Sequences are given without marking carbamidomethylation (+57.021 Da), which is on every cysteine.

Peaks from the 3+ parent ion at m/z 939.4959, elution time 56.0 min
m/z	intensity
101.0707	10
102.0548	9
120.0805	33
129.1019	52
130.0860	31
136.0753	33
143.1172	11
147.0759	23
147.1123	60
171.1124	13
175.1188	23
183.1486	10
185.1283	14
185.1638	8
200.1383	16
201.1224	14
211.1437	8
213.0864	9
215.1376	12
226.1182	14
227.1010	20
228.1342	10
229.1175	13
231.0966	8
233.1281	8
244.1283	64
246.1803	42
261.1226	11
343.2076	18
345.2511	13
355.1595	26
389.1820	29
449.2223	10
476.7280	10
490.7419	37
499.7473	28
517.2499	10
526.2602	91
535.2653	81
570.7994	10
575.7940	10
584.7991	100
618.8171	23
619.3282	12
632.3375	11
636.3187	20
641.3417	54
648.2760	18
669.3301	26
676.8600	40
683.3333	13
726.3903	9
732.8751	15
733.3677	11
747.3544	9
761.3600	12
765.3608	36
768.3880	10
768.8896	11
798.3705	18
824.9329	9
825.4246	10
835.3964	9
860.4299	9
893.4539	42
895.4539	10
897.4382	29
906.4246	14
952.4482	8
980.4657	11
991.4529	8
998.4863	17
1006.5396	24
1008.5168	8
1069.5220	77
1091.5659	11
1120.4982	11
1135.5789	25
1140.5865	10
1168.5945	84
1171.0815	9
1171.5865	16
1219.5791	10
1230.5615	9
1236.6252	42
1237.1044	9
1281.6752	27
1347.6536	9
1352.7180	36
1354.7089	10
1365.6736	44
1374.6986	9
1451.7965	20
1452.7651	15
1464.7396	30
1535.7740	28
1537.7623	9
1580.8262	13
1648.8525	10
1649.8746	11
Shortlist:
* SVRPNDEVTAVLAVQ(deam)TELKECMVVK - 99%
Modifications: deamidation on Q15 | Monoisotopic mass: 2815.4460 Da | Mass error: +7.1 ppm | Matched intensity: 70% | Bond coverage: 20 of 24 | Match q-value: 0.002 | From protein: Prolactin-inducible protein (PIP, P12273) | Organism: Homo sapiens
Interpreted peaks:
102.0548,imm E
129.1019,y1-H2O+
130.0860,y1-NH3+
143.1172,internal AV-CO
147.1123,y1+
171.1124,internal AV
185.1283,internal LA
201.1224,internal VT
213.0864,internal Q(deam)T-H2O
229.1175,internal EV
231.0966,internal Q(deam)T
246.1803,y2+
343.2076,b3+
345.2511,y3+
449.2223,b8++
490.7419,b9-H2O++
499.7473,b9++
526.2602,b10-H2O++
535.2653,b10++
575.7940,b11-H2O++
584.7991,b11++
618.8171,y10++
632.3375,b12-H2O++
636.3187,y5+
641.3417,b12++
669.3301,b6+
676.8600,b13++
683.3333,y11++
726.3903,b14++
732.8751,y12++
747.3544,y6-H2O+
765.3608,y6+
768.3880,y13++
768.8896,y13++ isotope
798.3705,b7+
824.9329,y14++
825.4246,y22+++
893.4539,y7+
897.4382,b8+
998.4863,b9+
1006.5396,y8+
1069.5220,b10+
1135.5789,y9+
1168.5945,b11+
1171.0815,b21++
1171.5865,b21++ isotope
1236.6252,y10+
1281.6752,b12+
1347.6536,y11-H2O+
1352.7180,b13+
1365.6736,y11+
1464.7396,y12+
1535.7740,y13+
1580.8262,b15+
1648.8525,y14+

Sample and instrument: Sample from Homo sapiens. Recorded for this sample: material: dental calculus; extract: EDTA demineralization, FASP tryptic digest. The peptides come from proteins digested with trypsin. Spectrometer: Q Exactive HF.